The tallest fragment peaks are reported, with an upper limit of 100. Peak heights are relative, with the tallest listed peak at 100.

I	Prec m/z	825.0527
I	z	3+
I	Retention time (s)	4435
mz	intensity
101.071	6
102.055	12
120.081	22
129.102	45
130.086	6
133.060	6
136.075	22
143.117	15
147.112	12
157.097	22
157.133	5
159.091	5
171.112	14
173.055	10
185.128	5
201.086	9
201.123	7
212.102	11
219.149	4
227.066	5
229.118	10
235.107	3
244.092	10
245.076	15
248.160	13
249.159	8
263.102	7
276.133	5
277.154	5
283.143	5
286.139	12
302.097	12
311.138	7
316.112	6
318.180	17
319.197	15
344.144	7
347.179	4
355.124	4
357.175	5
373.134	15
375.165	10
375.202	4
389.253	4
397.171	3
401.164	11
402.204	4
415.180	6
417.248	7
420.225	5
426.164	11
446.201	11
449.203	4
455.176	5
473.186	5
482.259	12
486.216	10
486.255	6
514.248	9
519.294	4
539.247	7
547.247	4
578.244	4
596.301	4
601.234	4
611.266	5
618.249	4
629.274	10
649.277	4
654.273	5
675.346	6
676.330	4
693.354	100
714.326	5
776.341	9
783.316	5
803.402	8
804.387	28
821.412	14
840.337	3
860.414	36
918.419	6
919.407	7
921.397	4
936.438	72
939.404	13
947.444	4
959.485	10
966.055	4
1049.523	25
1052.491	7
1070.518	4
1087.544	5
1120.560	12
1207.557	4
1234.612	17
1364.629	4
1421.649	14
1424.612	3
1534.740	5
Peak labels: 147.112 -> y(1) +K | 248.160 -> y(2) +T | 319.197 -> y(3) +A | 482.259 -> y(4) +Y | 596.301 -> y(5) +N | 693.354 -> y(6) +P | 347.179 -> y(6)²⁺ | 821.412 -> y(7) +Q | 936.438 -> y(8) +D | 1049.523 -> y(9) +I | 1120.560 -> y(10) +A | 1364.629 -> y(12) +DE | 1421.649 -> y(13) +G | 1534.740 -> y(14) +I | 157.097 -> b(2) +GV | 286.139 -> b(3) +E | 401.164 -> b(4) +D | 514.248 -> b(5) +L | 629.274 -> b(6) +D | 776.341 -> b(7) +F | 939.404 -> b(8) +Y | 1052.491 -> b(9) +I | 1424.612 -> b(13) | 130.086 -> y(1)-NH3 | 675.346 -> y(6)-H2O | 676.330 -> y(6)-NH3 | 803.402 -> y(7)-H2O | 804.387 -> y(7)-NH3 | 402.204 -> y(7)-H2O²⁺ | 918.419 -> y(8)-H2O | 919.407 -> y(8)-NH3 | 611.266 -> b(6)-H2O | 921.397 -> b(8)-H2O | 129.102 -> a(2) | 486.255 -> a(5) | 143.117 -> IG-CO internal | 157.133 -> AI-CO internal | 171.112 -> IG internal | 173.055 -> GD internal | 185.128 -> AI internal | 201.086 -> EA internal | 201.123 -> VE-CO internal | 212.102 -> PN internal | 227.066 -> ED-H2O internal | 229.118 -> VE internal | 235.107 -> YA internal | 244.092 -> DQ internal | 245.076 -> ED internal | 249.159 -> YI-CO internal | 263.102 -> DF internal | 277.154 -> YI internal | 283.143 -> FY-CO internal | 302.097 -> GDE internal | 311.138 -> FY internal | 316.112 -> DEA internal | 344.144 -> VED internal | 357.175 -> IDQ internal | 373.134 -> GDEA internal | 375.165 -> PNY internal | 415.180 -> IGDE internal | 426.164 -> DFY internal | 446.201 -> PNYA internal | 449.203 -> YIGD internal | 473.186 -> EDLD internal | 539.247 -> LDFY internal | 547.247 -> PNYAT internal | 101.071 -> immonium Q | 102.055 -> immonium E | 120.081 -> immonium F | 136.075 -> immonium Y
Best hit: GVEDLDFYIGDEAIDQPNYATK, secure
Molecular formula: C110H161N25O40 | Calculated monoisotopic mass: 2472.1333 Da | Explained intensity: 81% | Bond coverage: 19 of 21

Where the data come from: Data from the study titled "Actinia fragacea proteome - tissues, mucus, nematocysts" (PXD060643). The sample was obtained from Actinia fragacea. The sample: material: nematocysts; extract: SDT buffer protein extract, trypsin digest. The proteins had been digested by trypsin. The experiment used Q Exactive HF as its mass spectrometer.